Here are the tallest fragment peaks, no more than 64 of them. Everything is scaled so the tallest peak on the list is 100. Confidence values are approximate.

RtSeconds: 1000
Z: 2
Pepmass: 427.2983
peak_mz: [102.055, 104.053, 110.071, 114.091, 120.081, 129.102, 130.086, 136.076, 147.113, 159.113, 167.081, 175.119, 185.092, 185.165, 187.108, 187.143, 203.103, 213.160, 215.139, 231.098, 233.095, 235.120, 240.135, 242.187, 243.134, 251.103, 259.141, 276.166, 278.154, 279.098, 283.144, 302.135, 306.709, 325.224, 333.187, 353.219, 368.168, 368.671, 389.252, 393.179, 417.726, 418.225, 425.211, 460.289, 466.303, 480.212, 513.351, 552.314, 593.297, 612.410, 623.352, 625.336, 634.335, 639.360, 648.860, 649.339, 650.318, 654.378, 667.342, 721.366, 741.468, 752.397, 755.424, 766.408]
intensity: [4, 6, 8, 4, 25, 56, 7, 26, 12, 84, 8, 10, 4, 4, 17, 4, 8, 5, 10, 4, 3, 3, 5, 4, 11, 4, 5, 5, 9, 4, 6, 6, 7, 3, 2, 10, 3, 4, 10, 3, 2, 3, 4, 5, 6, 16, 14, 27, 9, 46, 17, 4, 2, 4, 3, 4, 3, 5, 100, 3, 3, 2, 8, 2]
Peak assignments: 129.102 = y1-H2O | 612.410 = y6 | 147.113 = y1 | 130.086 = y1-NH3 | 306.709 = y6++ | 242.187 = b2
Potential peptides: {"LKPAALIK": "moderate, 75%"}
Observed mass: 852.582 Da

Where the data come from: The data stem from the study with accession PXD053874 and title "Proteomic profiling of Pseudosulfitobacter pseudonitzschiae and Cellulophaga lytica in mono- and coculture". The study's record names Cellulophaga lytica and Pseudosulfitobacter pseudonitzschiae. The sample: material: cells from agar colonies; medium: RMAR agar (1.2% agar). The enzyme used for digestion was trypsin. Peptides were fragmented with HCD and the spectra were recorded on Orbitrap Exploris 480.